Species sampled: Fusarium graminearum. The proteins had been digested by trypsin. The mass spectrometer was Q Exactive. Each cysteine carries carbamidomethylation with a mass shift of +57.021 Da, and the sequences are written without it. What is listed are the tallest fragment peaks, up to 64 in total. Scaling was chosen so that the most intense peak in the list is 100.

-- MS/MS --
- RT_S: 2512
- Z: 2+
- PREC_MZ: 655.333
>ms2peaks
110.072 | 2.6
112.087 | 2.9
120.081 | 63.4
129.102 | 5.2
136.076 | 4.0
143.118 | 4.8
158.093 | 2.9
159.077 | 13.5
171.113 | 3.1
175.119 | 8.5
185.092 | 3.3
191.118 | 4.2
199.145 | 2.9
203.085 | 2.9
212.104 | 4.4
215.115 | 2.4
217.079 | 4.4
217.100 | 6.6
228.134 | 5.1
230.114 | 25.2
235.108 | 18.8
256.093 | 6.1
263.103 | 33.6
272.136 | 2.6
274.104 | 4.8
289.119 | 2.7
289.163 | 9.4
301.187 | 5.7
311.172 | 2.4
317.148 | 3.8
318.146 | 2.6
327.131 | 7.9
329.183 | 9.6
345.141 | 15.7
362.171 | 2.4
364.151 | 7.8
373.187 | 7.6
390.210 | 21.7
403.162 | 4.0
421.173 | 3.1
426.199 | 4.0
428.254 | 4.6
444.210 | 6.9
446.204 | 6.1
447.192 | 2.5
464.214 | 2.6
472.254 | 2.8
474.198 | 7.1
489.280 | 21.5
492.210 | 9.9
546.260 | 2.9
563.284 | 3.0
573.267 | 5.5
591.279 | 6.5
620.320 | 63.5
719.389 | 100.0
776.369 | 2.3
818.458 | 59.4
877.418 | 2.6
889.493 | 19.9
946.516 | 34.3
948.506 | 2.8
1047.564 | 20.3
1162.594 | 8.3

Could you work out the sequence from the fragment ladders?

Precursor neutral mass is 1308.651 Da (m/z 655.333, charge state 2+).

Reading from the C-terminal end, the y series starts at water plus a proton (19.018):
y1 175.119: +156.101 = R
y? 289.163: +114.044 = perhaps N, or G + G
y? 390.210: +101.047 = T
y? 489.280: +99.070 = V
y? 620.320: +131.040 = M
y? 719.389: +99.069 = V
y? 818.458: +99.069 = V
y? 889.493: +71.035 = A
y? 946.516: +57.023 = G
y? 1047.564: +101.048 = T
y? 1162.594: +115.030 = D
What remains between the final y ion and the whole peptide (MH+)? 147.06 = F

Here is the b series, read from the N-terminus and starting from a proton (1.007):
b2 263.103: +262.096 = tentatively D + F, or M + M, order unknown
b3 364.151: +101.048 = T
b4 421.173: +57.022 = G
b5 492.210: +71.037 = A
b6 591.279: +99.069 = V

From these steps alone: FDTGAVVMVT<114.044>R.

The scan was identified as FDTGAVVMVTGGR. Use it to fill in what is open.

Gap 114.044 -> GG (114.043)
Whole peptide: calculated 1308.650 Da, measured 1308.651.

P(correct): 0.99
Peak labels: 112.087 is immonium R-NH3, 120.081 is immonium F, 143.118 is int(AV-CO), 158.093 is y1-NH3, 159.077 is int(TG), 171.113 is int(AV), 175.119 is y1, 199.145 is int(VV), 212.104 is int(TGA-H2O), 215.115 is y2-NH3, 228.134 is int(GAV), 230.114 is int(TGA), 235.108 is a2, 256.093 is int(DTG-H2O), 263.103 is b2, 272.136 is y3-NH3, 274.104 is int(DTG), 289.163 is y3, 329.183 is int(TGAV), 345.141 is int(DTGA), 364.151 is b3, 373.187 is y4-NH3, 390.210 is y4, 403.162 is b4-H2O, 421.173 is b4, 464.214 is a5, 472.254 is y5-NH3, 474.198 is b5-H2O, 489.280 is y5, 492.210 is b5, 563.284 is a6, 573.267 is b6-H2O, 591.279 is b6, 620.320 is y6, 719.389 is y7, 818.458 is y8, 889.493 is y9, 946.516 is y10, 1047.564 is y11, 1162.594 is y12